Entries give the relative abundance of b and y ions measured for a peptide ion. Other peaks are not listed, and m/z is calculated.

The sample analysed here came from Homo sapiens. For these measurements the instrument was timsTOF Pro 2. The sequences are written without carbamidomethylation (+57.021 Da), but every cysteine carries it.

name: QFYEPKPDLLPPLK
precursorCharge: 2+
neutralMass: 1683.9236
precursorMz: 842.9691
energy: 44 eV
mzs: [276.13, 357.25, 439.20, 454.30, 567.39, 568.24, 680.47, 793.39, 892.55, 1020.65, 1117.70, 1231.64, 1246.74, 1409.80]
intensities: [708, 690, 619, 1000, 470, 315, 428, 315, 411, 476, 643, 369, 268, 524]
ion: ["b2", "y3", "b3", "y4", "y5", "b4", "y6", "b6", "y8", "y9", "y10", "b10", "y11", "y12"]

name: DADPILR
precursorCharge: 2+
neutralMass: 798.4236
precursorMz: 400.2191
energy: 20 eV
mzs: [288.20, 302.10, 401.29, 498.34, 613.37, 684.40]
intensities: [437, 269, 326, 1000, 309, 190]
ion: ["y2", "b3", "y3", "y4", "y5", "y6"]

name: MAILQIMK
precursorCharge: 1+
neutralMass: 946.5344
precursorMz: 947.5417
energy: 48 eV
mzs: [316.17, 519.30, 557.31, 632.38, 670.40]
intensities: [1000, 337, 716, 385, 621]
ion: ["b3", "y4", "b5", "y5", "b6"]

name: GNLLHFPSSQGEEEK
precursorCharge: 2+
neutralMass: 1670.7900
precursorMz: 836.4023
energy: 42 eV
mzs: [285.16, 535.30, 682.37, 779.42, 893.38, 990.44, 1081.54, 1137.51, 1274.56]
intensities: [1000, 965, 761, 752, 770, 814, 805, 655, 283]
ion: ["b3", "b5", "b6", "b7", "y8", "y9", "b10", "y10", "y11"]

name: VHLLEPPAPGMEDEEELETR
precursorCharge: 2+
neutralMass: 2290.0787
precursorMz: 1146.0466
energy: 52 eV
mzs: [350.22, 463.30, 592.35, 776.38, 1434.61, 1699.75]
intensities: [1000, 721, 721, 664, 942, 481]
ion: ["b3", "b4", "b5", "y6", "y12", "y15"]

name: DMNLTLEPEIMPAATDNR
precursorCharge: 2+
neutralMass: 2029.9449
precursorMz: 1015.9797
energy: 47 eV
mzs: [289.16, 361.12, 474.20, 505.24, 575.25, 576.27, 688.33, 744.36, 817.38, 875.40, 988.49, 1043.47, 1117.53, 1156.56, 1214.58, 1287.60, 1343.63, 1455.69, 1456.71, 1557.76]
intensities: [632, 495, 519, 255, 1000, 623, 896, 972, 745, 613, 406, 335, 368, 354, 953, 429, 557, 269, 189, 42]
ion: ["y2", "b3", "b4", "y4", "b5", "y5", "b6", "y7", "b7", "y8", "y9", "b9", "y10", "b10", "y11", "b11", "y12", "b13", "y13", "y14"]

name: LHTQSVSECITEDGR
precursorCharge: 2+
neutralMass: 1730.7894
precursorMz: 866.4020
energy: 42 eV
mzs: [480.26, 577.26, 666.36, 690.34, 753.39, 979.41, 1165.52, 1252.55, 1380.61]
intensities: [570, 700, 1000, 690, 700, 460, 760, 100, 500]
ion: ["b4", "y5", "b6", "y6", "b7", "y8", "y10", "y11", "y12"]

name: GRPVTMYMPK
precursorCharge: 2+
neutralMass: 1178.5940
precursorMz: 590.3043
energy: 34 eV
mzs: [511.30, 642.34, 770.36, 805.40, 936.44, 966.48]
intensities: [167, 622, 58, 1000, 603, 276]
ion: ["b5", "b6", "y6", "b7", "b8", "y8"]

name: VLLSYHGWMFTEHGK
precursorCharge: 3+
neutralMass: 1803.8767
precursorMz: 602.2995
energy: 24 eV
mzs: [326.24, 359.68, 413.28, 470.24, 478.75, 571.28, 615.28, 696.81, 718.35, 740.33, 796.87, 801.38, 849.39, 853.41, 956.50, 1035.47, 1087.54, 1092.49, 1229.55, 1234.61]
intensities: [182, 274, 149, 255, 240, 166, 135, 192, 170, 337, 1000, 188, 245, 533, 173, 192, 39, 219, 168, 82]
ion: ["b3", "y6 2+", "b4", "y4", "b8 2+", "y5", "y10 2+", "y11 2+", "y6", "y12 2+", "y13 2+", "b13 2+", "y7", "y14 2+", "b8", "y8", "b9", "y9", "y10", "b10"]

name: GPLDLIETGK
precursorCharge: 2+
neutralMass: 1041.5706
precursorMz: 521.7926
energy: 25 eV
mzs: [268.17, 305.18, 496.28, 547.31, 738.40, 775.42]
intensities: [391, 205, 228, 297, 214, 1000]
ion: ["b3", "y3", "b5", "y5", "b7", "y7"]

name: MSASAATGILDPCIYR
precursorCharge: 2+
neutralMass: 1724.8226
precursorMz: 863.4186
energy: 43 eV
mzs: [338.18, 448.19, 519.22, 708.35, 790.38, 823.38, 936.46, 1018.49, 1049.54, 1106.57, 1207.61]
intensities: [739, 901, 81, 910, 937, 1000, 721, 207, 414, 991, 729]
ion: ["y2", "b5", "b6", "y5", "b9", "y6", "y7", "b11", "y8", "y9", "y10"]